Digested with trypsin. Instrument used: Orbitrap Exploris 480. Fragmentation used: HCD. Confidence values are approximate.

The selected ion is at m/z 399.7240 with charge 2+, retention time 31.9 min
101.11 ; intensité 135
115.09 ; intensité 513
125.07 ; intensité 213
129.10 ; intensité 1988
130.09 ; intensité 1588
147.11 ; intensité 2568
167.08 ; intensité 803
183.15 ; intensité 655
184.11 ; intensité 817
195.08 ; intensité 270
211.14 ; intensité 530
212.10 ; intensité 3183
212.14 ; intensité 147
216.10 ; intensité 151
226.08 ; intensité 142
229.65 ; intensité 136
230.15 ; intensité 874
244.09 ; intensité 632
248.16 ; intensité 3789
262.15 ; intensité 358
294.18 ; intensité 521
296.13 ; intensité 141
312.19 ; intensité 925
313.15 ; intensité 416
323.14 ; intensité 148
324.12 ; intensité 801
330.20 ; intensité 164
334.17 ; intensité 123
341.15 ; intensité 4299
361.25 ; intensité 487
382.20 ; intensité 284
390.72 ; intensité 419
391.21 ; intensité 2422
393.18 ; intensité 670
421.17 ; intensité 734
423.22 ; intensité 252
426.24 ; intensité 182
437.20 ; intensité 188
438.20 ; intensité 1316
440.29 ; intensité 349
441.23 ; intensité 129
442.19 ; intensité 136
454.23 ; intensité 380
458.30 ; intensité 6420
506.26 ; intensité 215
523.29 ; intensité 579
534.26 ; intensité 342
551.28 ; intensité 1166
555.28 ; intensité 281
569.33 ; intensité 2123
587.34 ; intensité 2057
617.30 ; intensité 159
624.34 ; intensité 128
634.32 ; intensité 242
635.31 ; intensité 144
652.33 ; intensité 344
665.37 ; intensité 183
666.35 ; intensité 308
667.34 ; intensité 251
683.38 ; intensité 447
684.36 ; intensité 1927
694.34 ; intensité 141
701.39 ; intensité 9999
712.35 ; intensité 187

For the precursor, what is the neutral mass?
797.433 Da, obtained as 2 × (m/z − 1.00728).

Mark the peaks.
y1 +K 147.11; y2 +T 248.16; y3 +I 361.25; y4 +P 458.30; y4++ 229.65; y5 +E 587.34; y6 +N 701.39; b2 +PN 212.10; b3 +E 341.15; b4 +P 438.20; b5 +I 551.28; b6 +T 652.33; y1-H2O 129.10; y1-NH3 130.09; y2-H2O 230.15; y4-H2O 440.29; y5-H2O 569.33; y6-H2O 683.38; y6-NH3 684.36; b2-NH3 195.08; b3-H2O 323.14; b3-NH3 324.12; b4-NH3 421.17; b5-NH3 534.26; b6-H2O 634.32; b6-NH3 635.31; a2 184.11; a3 313.15; a5 523.29; a6 624.34; parent-H2O++ 390.72; parent-NH3++ 391.21; internal-PI-CO 183.15; internal-PI 211.14; internal-NE-CO 216.10; internal-NE-H2O 226.08; internal-NE 244.09; internal-PIT-H2O 294.18; internal-PIT 312.19; internal-NEPI 454.23; imm(K) 101.11

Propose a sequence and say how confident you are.
* PNEPITK: 99%

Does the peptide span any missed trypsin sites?
No site was missed.